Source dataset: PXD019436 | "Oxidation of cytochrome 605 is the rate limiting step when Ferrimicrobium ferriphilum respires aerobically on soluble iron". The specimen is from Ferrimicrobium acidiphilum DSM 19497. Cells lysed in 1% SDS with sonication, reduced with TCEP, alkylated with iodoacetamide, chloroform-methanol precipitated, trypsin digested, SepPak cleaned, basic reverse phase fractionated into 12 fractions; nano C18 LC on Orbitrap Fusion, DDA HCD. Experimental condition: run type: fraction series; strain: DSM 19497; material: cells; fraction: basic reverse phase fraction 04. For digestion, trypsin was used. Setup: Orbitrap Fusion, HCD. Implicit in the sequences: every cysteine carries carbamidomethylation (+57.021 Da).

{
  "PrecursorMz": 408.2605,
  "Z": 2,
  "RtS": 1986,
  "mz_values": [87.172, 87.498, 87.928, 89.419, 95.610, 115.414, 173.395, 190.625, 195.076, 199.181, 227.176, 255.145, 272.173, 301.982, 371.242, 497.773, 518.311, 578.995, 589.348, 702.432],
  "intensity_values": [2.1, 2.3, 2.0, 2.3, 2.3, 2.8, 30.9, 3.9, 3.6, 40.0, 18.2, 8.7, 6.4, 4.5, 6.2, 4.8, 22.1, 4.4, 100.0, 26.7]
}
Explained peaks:
- 272.173: y2 +PR
- 371.242: y3 +V
- 518.311: y4 +F
- 589.348: y5 +A
- 702.432: y6 +L
- 227.176: b2 +IL
- 255.145: y2-NH3
- 199.181: a2
Rank 1: ILAFVPR, almost certain, 99%
Modifications: none
Precursor error: -0.1 ppm
Backbone bonds with an ion: 5 of 6
Order not shown by the fragments: P6-R7